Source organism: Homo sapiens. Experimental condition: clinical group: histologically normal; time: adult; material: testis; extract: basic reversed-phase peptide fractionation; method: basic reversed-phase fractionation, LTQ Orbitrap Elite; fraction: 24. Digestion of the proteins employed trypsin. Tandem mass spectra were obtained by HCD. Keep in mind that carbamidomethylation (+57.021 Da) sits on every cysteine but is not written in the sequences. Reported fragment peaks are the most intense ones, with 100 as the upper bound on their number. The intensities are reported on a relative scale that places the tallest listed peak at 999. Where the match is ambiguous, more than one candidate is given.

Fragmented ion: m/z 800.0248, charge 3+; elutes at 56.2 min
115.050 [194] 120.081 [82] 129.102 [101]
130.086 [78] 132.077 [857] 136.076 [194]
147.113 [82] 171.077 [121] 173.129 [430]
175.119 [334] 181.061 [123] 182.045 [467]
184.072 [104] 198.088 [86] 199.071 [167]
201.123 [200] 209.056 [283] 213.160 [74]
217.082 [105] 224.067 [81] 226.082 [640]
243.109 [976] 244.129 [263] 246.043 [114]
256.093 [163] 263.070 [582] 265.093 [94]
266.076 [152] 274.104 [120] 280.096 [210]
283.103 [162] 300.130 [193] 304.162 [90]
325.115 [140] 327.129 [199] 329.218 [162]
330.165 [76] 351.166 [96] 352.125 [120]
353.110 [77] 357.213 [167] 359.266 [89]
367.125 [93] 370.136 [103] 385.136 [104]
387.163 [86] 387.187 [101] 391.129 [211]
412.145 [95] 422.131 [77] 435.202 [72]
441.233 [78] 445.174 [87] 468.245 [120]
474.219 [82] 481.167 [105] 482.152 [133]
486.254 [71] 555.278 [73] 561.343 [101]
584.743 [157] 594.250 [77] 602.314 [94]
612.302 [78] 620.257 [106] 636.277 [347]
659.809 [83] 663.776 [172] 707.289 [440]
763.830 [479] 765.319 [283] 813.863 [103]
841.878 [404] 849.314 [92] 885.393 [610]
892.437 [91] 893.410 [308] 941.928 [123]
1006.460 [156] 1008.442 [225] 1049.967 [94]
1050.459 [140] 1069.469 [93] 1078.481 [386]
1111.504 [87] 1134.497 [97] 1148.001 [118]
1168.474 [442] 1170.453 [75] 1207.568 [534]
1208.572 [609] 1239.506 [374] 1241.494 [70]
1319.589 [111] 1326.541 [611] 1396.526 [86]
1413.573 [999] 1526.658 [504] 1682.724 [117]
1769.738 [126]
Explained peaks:
173.129 int. LS-CO
175.119 y1
199.071 int. SE-H2O
201.123 int. LS
213.160 int. VI
217.082 int. SE
226.082 b2-NH3
243.109 b2
244.129 int. DK
256.093 int. GSE-H2O
274.104 int. GSE
283.103 b3-NH3
300.130 b3
304.162 y2
330.165 int. SEL
357.213 int. LSGV
370.136 b4-NH3
387.163 b4
387.187 int. GSEL
435.202 y3
584.743 y9++
620.257 y10++
636.277 y5
663.776 y11++
707.289 y12++
763.830 y13++
765.319 y6
841.878 y15++
885.393 y16++
893.410 y7
941.928 y17++
1006.460 y18++
1008.442 y8
1049.967 y19++
1069.469 y20-H2O++
1078.481 y20++
1168.474 y9
1239.506 y10
1326.541 y11
1413.573 y12
1526.658 y13
Proposed peptides:
  NQGSELSGVISSACDKESNMER	secure, 99%
Calculated mass: 2397.0537 Da | Matched intensity: 57% | Source protein: Mitotic checkpoint serine/threonine-protein kinase BUB1 (BUB1, O43683) | Precursor neutral mass: 2397.053 Da